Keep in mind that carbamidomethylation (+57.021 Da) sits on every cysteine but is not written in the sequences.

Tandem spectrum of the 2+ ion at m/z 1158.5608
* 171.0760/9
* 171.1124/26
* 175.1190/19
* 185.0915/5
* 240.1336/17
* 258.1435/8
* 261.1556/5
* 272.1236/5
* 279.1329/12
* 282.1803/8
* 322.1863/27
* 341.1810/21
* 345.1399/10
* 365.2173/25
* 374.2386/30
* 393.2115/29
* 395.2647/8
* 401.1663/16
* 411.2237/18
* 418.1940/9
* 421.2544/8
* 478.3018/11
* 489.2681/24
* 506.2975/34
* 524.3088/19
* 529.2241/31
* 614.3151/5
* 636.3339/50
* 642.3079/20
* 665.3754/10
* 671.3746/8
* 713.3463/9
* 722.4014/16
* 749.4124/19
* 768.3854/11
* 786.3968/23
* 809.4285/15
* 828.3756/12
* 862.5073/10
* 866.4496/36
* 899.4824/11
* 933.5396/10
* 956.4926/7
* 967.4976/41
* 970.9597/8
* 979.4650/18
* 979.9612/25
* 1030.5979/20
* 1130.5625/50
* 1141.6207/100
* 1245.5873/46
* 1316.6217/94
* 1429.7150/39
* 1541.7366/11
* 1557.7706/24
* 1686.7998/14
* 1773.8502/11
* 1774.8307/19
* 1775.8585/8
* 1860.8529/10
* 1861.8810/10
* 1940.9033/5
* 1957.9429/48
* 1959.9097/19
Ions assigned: y1 = 175.12, y2 = 322.19, y3 = 421.25, y5 = 665.38, y6 = 722.40, y7 = 809.43, y8 = 866.45, y9 = 967.50, y10 = 1130.56, y11 = 1245.59, y12 = 1316.62, y13 = 1429.72, y14 = 1557.77, y15 = 1686.80, y16 = 1773.85, y17 = 1860.85, y18 = 1957.94, y18++ = 979.47, b2 = 171.11, b3 = 258.14, y18-NH3 = 1940.90, y18-NH3++ = 970.96, b3-H2O = 240.13, b4-H2O = 341.18, PS internal = 185.09, PSS internal = 272.12, SEQ internal = 345.14, PSSE internal = 401.17, PSSEQ internal = 529.22, PSSEQI internal = 642.31, y18++ iso1 = 979.96
Call: VASTPSSEQIADYTGSGPFVFR (99%)
Modifications: none
Theoretical neutral mass: 2315.1070 Da
Bonds covered: 19 of 21
From protein: Oligopeptide ABC transporter, periplasmic oligopeptide-binding protein (SPO1210, Q5LU48)
Location: 177-198
Species: Ruegeria pomeroyi
Observed mass: 2315.107 Da

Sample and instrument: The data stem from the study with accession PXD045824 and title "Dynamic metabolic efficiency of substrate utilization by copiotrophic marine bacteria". The study's record names Alteromonas macleodii and Ruegeria pomeroyi DSS-3. The protease used was trypsin. Source instrument: Orbitrap Fusion.